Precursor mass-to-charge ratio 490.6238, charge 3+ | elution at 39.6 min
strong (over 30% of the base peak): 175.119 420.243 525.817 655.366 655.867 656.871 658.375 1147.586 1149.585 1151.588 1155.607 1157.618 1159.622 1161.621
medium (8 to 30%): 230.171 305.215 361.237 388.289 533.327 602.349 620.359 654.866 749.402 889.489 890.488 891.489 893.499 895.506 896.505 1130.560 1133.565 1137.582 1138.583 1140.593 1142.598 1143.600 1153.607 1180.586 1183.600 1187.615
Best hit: [TMTpro]-DISENK[TMTpro]R - 95%
Theoretical neutral mass: 1468.8495 Da; Explained intensity: 23%; Bond coverage: 5 of 6; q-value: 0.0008; Source protein: Heat shock cognate 71 kDa protein (Hspa8, P63017); Location: 252-258; Organism: Mus musculus; Observed mass: 1468.850 Da
What each peak is: y1+ 175.119 | intact tag 305.215 | y3++ 361.237 | b1+ 420.243 | y6++ 525.817 | b2+ 533.327 | b3-H2O+ 602.349 | b3+ 620.359 | b4+ 749.402

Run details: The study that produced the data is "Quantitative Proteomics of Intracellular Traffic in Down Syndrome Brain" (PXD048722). Sample species: Mus musculus. Recorded for this sample: strain: Ts65Dn x B6C3F1 offspring; material: cerebral cortex synaptic fraction; extract: Triton-insoluble synaptic fraction. Enzyme: trypsin. Note that the instrument was Orbitrap Fusion.